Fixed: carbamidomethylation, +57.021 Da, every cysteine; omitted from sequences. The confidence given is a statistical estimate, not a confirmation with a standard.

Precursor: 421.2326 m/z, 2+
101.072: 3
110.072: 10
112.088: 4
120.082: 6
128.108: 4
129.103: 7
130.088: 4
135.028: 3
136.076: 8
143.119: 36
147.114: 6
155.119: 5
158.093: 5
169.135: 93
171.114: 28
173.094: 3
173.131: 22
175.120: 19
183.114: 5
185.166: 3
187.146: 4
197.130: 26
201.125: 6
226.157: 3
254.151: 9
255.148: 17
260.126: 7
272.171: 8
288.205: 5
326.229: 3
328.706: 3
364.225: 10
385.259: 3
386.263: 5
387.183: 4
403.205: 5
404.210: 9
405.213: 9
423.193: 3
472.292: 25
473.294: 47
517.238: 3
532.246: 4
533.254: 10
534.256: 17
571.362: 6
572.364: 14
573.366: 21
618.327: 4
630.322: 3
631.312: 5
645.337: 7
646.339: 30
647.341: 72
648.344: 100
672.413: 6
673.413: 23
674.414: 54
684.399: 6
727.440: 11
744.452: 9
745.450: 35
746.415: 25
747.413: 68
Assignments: 175.120: y1 +R, 403.205: y3 +NN, 532.246: y4 +E, 645.337: y5 +L, 197.130: b2 +PV, 158.093: y1-NH3, 169.135: a2, 112.088: imm. R-NH3
Possible peptides:
- PVLENNR - 40%

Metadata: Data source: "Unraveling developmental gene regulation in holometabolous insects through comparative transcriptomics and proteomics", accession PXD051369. The sample originates from Bombyx mori. Cryo-milled whole animals lysed in LDS/DTT, short NuPAGE gel run, in-gel trypsin digestion, C18 StageTips; 50 cm C18 nanoLC, Orbitrap Exploris 480, positive mode, top-20 DDA; MaxQuant LFQ. Sample conditions: material: whole animal; time: egg, freshly laid (white); stage: egg. Proteins were proteolysed with trypsin. Spectra from Orbitrap Exploris 480, fragmentation method HCD.